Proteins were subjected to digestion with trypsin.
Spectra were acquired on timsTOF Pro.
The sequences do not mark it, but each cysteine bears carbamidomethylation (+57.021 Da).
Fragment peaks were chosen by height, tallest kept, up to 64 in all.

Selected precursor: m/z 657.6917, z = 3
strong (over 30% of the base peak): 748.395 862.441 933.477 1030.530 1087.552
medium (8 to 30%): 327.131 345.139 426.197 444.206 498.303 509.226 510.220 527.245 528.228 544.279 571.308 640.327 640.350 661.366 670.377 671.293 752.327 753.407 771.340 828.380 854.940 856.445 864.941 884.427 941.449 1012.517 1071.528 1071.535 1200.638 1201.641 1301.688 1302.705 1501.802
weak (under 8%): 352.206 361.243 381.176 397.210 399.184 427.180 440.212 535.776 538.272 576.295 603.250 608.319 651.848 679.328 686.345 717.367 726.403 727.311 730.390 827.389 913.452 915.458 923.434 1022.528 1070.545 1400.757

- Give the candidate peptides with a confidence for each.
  {"LLQDTVTLGPANSYHTLK": "99%"}

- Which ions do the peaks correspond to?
  - 327.131: int. QDT-H2O
- 345.139: int. QDT
- 361.243: y3
- 444.206: int. QDTV
- 498.303: y4
- 544.279: y10 2+
- 571.308: b5
- 661.366: y5
- 670.377: b6
- 730.390: y6-H2O
- 748.395: y6
- 753.407: b7-H2O
- 862.441: y7
- 933.477: y8
- 1012.517: y9-H2O
- 1030.530: y9
- 1087.552: y10
- 1200.638: y11
- 1201.641: y11 13C
- 1301.688: y12
- 1400.757: y13
- 1501.802: y14

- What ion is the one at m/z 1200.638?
  It is y11 at m/z 1200.638: the last 11 residues (LGPANSYHTLK), charge 1+.

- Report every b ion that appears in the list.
  b5 and b6.